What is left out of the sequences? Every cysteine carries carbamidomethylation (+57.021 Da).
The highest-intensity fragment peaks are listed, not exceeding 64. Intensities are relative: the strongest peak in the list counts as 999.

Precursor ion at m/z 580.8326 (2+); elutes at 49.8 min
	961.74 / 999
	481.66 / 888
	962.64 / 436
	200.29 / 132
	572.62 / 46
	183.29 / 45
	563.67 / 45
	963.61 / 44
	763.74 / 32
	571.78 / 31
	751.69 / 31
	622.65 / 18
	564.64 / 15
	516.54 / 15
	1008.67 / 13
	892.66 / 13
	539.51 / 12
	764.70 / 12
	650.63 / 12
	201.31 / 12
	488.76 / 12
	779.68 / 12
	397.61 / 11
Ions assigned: {"y7": 751.69, "y9": 961.74, "y9^2": 481.66, "b2": 200.29, "b5": 539.51, "b10": 1008.67, "b2-NH3": 183.29, "y9 13C": 962.64}
Best hit: AQPLEDLAGLK(+6) (medium)

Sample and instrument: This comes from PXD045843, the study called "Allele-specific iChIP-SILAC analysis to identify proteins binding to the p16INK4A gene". The sample was sourced from Homo sapiens. Sample conditions: strain: HCT116; material: cells; treatment: anti-FLAG immunoprecipitation (iChIP of p16INK4A locus). The digesting enzyme was trypsin. These are CID spectra acquired on LTQ Orbitrap Velos. MS2 resolution: low (0.5 m/z tolerance).